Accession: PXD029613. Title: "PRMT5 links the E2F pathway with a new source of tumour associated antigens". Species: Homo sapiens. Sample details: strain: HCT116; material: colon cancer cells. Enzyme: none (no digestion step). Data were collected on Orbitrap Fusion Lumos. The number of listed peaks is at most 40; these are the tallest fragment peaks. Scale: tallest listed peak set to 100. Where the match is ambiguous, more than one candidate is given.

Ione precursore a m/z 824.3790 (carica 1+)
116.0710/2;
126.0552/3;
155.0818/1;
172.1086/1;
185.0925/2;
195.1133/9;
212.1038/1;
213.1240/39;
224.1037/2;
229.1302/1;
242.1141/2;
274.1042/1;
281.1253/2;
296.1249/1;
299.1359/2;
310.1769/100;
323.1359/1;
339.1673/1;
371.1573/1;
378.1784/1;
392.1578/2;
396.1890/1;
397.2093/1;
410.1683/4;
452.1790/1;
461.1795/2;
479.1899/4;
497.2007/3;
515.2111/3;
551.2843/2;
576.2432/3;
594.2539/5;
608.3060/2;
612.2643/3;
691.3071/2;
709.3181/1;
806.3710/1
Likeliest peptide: SEGPGSPPP
Estimated confidence: confident
Not ruled out: none
Modifications: none; Precursor error: +0.6 ppm; From protein: Inactive tyrosine-protein kinase 7 (PTK7, Q13308); Species: Homo sapiens; Measured neutral mass: 823.372 Da
Fragment matches: {"y1": 116.0710, "y2": 213.1240, "y3": 310.1769, "y4": 397.2093, "y6": 551.2843, "y7": 608.3060, "b3": 274.1042, "b4": 371.1573, "b6": 515.2111, "b7": 612.2643, "b8": 709.3181, "y2-H2O": 195.1133, "b5-H2O": 410.1683, "b6-H2O": 497.2007, "b7-H2O": 594.2539, "b8-H2O": 691.3071, "prec-H2O": 806.3710, "GP internal": 155.0818, "SP internal": 185.0925, "GPG internal": 212.1038, "PGS-H2O internal": 224.1037, "PGS internal": 242.1141, "GPGS internal": 299.1359, "PGSP internal": 339.1673}